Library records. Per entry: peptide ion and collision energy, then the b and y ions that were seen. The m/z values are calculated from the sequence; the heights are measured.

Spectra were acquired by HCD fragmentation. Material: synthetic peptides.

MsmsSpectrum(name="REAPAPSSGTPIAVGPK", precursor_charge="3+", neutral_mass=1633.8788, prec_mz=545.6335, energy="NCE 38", data=[(147.11, 16, "y1"), (227.62, 3, "b4^2+"), (244.17, 8, "y2"), (286.15, 3, "b2"), (301.19, 24, "y3"), (311.67, 2, "b6^2+"), (341.22, 14, "y7^2+"), (357.19, 21, "b3"), (400.26, 10, "y4"), (454.24, 4, "b4"), (471.29, 19, "y5"), (525.28, 100, "b5"), (584.38, 7, "y6"), (681.43, 33, "y7"), (709.36, 6, "b7"), (796.39, 5, "b8"), (839.50, 4, "y9"), (853.42, 6, "b9"), (926.53, 6, "y10"), (1013.56, 4, "y11")])

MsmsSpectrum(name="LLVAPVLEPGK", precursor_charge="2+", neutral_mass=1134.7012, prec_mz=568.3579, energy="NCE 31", data=[(147.11, 12, "y1"), (204.13, 9, "y2"), (227.18, 100, "b2"), (301.19, 38, "y3"), (326.24, 38, "b3"), (370.22, 50, "y7^2+"), (397.28, 9, "b4"), (405.74, 7, "y8^2+"), (430.23, 6, "y4"), (455.27, 4, "y9^2+"), (543.31, 8, "y5"), (642.38, 9, "y6"), (739.43, 86, "y7"), (810.47, 50, "y8"), (909.54, 70, "y9"), (1022.62, 6, "y10")])

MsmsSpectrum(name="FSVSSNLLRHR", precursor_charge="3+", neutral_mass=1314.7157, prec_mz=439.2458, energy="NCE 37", data=[(175.12, 97, "y1"), (235.11, 23, "b2"), (291.19, 2, "y4^2+"), (312.18, 32, "y2"), (347.73, 4, "y5^2+"), (404.75, 4, "y6^2+"), (448.26, 19, "y7^2+"), (468.28, 3, "y3"), (491.78, 93, "y8^2+"), (541.31, 78, "y9^2+"), (581.36, 4, "y4"), (584.83, 100, "y10^2+"), (694.45, 2, "y5"), (895.52, 2, "y7"), (982.55, 4, "y8")])

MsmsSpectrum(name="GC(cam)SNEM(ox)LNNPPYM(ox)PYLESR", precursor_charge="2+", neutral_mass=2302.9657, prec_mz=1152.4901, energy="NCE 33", data=[(175.12, 8, "y1"), (218.06, 4, "b2"), (262.15, 27, "y2"), (305.09, 1, "b3"), (391.19, 18, "y3"), (419.13, 1, "b4"), (504.28, 12, "y4"), (548.18, 8, "b5"), (634.80, 27, "y10^2+"), (667.34, 4, "y5"), (695.21, 6, "b6"), (764.39, 98, "y6"), (808.30, 8, "b7"), (911.43, 14, "y7"), (922.34, 8, "b8"), (1036.38, 11, "b9"), (1074.49, 5, "y8"), (1133.44, 2, "b10"), (1171.55, 21, "y9"), (1268.60, 100, "y10"), (1382.64, 12, "y11"), (1496.68, 6, "y12")])

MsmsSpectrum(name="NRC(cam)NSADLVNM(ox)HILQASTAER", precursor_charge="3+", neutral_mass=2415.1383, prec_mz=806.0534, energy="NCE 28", data=[(175.12, 21, "y1"), (271.15, 4, "b2"), (476.25, 4, "y4"), (515.74, 5, "b9^2+"), (572.76, 6, "b10^2+"), (634.32, 23, "y6"), (636.82, 8, "y11^2+"), (646.28, 9, "b11^2+"), (693.84, 16, "y12^2+"), (714.81, 59, "b12^2+"), (743.38, 5, "y13^2+"), (762.37, 40, "y7"), (771.35, 47, "b13^2+"), (799.92, 16, "y14^2+"), (818.32, 40, "b7"), (827.89, 20, "b14^2+"), (875.46, 100, "y8"), (891.92, 17, "b15^2+"), (927.44, 7, "b16^2+"), (931.41, 14, "b8"), (970.96, 6, "b17^2+"), (988.54, 36, "y9"), (1030.47, 23, "b9"), (1073.50, 8, "y19^2+"), (1125.60, 13, "y10"), (1144.52, 8, "b10"), (1291.55, 12, "b11")])

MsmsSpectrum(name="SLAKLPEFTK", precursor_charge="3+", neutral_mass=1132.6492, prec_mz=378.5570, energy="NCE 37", data=[(147.11, 44, "y1"), (201.12, 23, "b2"), (248.16, 58, "y2"), (272.16, 3, "b3"), (311.17, 8, "y5^2+"), (395.23, 81, "y3"), (400.26, 2, "b4"), (431.76, 1, "y7^2+"), (467.27, 1, "y8^2+"), (513.34, 9, "b5"), (524.27, 20, "y4"), (621.32, 100, "y5"), (734.41, 27, "y6"), (862.50, 1, "y7"), (933.54, 1, "y8")])

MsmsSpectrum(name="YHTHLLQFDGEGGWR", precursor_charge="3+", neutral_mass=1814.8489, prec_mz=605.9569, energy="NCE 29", data=[(175.12, 21, "y1"), (301.13, 18, "b2"), (326.66, 16, "b5^2+"), (383.21, 16, "b6^2+"), (418.22, 7, "y3"), (447.24, 44, "b7^2+"), (475.24, 43, "y4"), (539.24, 20, "b4"), (578.28, 16, "b9^2+"), (604.28, 13, "y5"), (606.79, 20, "b10^2+"), (652.32, 33, "b5"), (661.31, 100, "y6"), (671.31, 9, "b11^2+"), (758.37, 12, "y13^2+"), (765.40, 25, "b6"), (776.33, 57, "y7"), (893.46, 20, "b7"), (923.40, 44, "y8"), (1051.46, 21, "y9")])

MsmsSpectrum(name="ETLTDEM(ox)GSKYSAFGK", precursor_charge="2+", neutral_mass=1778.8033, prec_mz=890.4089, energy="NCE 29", data=[(147.11, 28, "y1"), (204.13, 100, "y2"), (231.10, 38, "b2"), (344.18, 11, "b3"), (351.20, 69, "y3"), (422.24, 27, "y4"), (445.23, 19, "b4"), (509.27, 47, "y5"), (546.26, 5, "y10^2+"), (560.26, 8, "b5"), (610.78, 28, "y11^2+"), (668.30, 20, "y12^2+"), (672.34, 41, "y6"), (689.30, 9, "b6"), (718.82, 72, "y13^2+"), (775.36, 54, "y14^2+"), (800.43, 15, "y7"), (825.89, 23, "y15^2+"), (887.46, 20, "y8"), (944.48, 62, "y9"), (1091.52, 38, "y10"), (1220.56, 24, "y11"), (1335.59, 49, "y12"), (1358.58, 6, "b12"), (1429.62, 7, "b13"), (1436.64, 41, "y13"), (1576.68, 7, "b14"), (1633.71, 5, "b15")])